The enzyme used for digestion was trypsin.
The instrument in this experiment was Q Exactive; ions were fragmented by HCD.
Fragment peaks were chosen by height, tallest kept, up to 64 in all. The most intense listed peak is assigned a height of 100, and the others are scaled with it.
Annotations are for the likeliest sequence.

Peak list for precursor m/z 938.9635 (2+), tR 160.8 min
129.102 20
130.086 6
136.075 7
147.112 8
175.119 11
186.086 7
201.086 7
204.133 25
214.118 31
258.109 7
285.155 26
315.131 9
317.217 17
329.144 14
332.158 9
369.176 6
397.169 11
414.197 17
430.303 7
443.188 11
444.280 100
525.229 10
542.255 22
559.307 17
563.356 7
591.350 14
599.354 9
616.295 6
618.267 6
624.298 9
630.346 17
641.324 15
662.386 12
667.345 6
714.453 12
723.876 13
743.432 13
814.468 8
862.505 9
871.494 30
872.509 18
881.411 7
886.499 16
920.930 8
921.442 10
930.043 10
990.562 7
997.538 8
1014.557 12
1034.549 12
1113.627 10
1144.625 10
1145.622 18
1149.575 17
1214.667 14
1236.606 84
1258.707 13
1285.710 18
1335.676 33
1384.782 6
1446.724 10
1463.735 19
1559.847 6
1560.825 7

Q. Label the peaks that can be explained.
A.
147.112 y1
444.280 y4
559.307 y5
630.346 y6
743.432 y7
814.468 y8
871.494 y9
1034.549 y10
1149.575 y11
1236.606 y12
1335.676 y13
1463.735 y14
214.118 b2
285.155 b3
414.197 b4
542.255 b5
641.324 b6
129.102 y1-H2O
130.086 y1-NH3
397.169 b4-NH3
525.229 b5-NH3
624.298 b6-NH3
186.086 internal NA
201.086 internal AE
258.109 internal EQ
315.131 internal NAE
329.144 internal AEQ
443.188 internal NAEQ
136.075 immonium Y

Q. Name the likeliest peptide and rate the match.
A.
  VNAEQVSS[Formyl]YGALADPSLK, 0.85

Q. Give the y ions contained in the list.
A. y1, y4, y5, y6, y7, y8, y9, y10, y11, y12, y13 and y14.

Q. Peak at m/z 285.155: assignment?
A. Assignment for m/z 285.155: b3, i.e. the first 3 residues (VNA), charge 1+.

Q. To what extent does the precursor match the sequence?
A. With a calculated m/z of 938.9680, the error comes to -4.8 ppm.

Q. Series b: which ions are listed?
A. b2, b3, b4, b5 and b6.